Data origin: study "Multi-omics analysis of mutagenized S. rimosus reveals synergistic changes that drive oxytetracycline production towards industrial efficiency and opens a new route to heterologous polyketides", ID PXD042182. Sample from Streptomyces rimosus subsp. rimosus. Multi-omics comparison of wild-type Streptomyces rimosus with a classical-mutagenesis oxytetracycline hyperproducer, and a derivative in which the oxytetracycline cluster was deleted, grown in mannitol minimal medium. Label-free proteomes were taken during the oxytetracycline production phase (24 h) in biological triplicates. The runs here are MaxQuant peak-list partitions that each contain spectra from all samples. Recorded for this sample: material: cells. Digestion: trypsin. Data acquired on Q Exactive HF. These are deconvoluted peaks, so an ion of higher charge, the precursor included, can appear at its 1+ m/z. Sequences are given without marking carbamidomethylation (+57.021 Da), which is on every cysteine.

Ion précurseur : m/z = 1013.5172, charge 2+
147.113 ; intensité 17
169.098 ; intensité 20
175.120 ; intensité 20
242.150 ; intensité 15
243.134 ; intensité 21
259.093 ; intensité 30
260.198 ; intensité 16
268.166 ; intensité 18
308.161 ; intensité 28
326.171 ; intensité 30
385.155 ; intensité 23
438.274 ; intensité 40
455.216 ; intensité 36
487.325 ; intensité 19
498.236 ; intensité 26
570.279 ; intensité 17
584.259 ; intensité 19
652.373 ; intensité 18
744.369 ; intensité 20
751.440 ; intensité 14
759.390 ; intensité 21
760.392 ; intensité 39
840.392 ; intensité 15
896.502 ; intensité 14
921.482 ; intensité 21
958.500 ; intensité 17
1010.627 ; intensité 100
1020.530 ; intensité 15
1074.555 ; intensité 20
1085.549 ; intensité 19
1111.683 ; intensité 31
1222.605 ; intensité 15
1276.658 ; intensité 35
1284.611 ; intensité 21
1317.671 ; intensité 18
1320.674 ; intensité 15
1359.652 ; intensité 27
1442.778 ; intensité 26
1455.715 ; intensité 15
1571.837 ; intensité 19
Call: [Gln->pyro-Glu]-QTIEESDETPVDIVQVLK
Probability correct: 90%
Formula: C88H144N20O34 | Monoisotopic mass: 2025.0154 Da | Explained intensity: 36% | From protein: Inositol-3-phosphate synthase (ino1, A0ABY3Z214) | Organism: Streptomyces rimosus | Observed mass: 2025.020 Da | Residues whose order the peaks leave open: Q1-I3, S6-E8, P10-V14, Q15-V16
Explained peaks: y1 (147.113), y2 (260.198), y4 (487.325), y9 (1010.627), y10 (1111.683), y13 (1442.778), b3 (326.171), b4 (455.216), b5 (584.259), b3-H2O (308.161), PVDIVQ internal (652.373)